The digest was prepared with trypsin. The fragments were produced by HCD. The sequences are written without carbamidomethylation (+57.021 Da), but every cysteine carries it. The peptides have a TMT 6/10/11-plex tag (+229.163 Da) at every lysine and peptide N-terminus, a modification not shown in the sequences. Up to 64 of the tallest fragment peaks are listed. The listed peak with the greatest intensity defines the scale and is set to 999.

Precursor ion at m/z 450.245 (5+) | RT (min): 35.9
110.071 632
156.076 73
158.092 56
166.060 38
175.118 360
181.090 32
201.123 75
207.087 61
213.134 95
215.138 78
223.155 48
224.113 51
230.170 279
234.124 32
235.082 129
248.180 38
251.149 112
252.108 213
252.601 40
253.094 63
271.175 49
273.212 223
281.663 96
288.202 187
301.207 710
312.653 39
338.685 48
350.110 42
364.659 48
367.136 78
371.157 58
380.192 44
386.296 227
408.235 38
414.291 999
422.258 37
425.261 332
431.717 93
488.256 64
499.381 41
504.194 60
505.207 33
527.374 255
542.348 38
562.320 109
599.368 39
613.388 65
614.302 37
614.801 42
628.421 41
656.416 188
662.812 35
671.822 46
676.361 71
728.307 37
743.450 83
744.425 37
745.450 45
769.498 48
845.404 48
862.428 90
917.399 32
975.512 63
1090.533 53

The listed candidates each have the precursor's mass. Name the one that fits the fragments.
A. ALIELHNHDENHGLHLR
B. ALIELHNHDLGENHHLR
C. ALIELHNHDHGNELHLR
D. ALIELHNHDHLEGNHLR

The answer is B. Counting the matched b and y ions gives 13 for A, 19 for B, 13 for C and 13 for D.

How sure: 99%
Marked peaks: 110.071 = immonium H; 158.092 = y1-NH3; 175.118 = y1; 213.134 = y3²⁺; 223.155 = LH-CO internal; 224.113 = HN-CO internal; 230.170 = tag ion; 251.149 = LH internal; 252.108 = HN internal; 253.094 = HD internal; 271.175 = y2-NH3; 273.212 = a1; 281.663 = y4²⁺; 288.202 = y2; 301.207 = b1; 338.685 = y5²⁺; 367.136 = NHD internal; 380.192 = ELH internal; 386.296 = a2; 408.235 = y3-NH3; 414.291 = b2; 425.261 = y3; 431.717 = y7²⁺; 488.256 = y8²⁺; 499.381 = a3; 504.194 = HNHD internal; 527.374 = b3; 562.320 = y4; 614.302 = y10²⁺; 614.801 = y10²⁺ isotope; 628.421 = a4; 656.416 = b4; 662.812 = y11-NH3²⁺; 676.361 = y5; 769.498 = b5; 845.404 = y7-NH3; 862.428 = y7; 975.512 = y8; 1090.533 = y9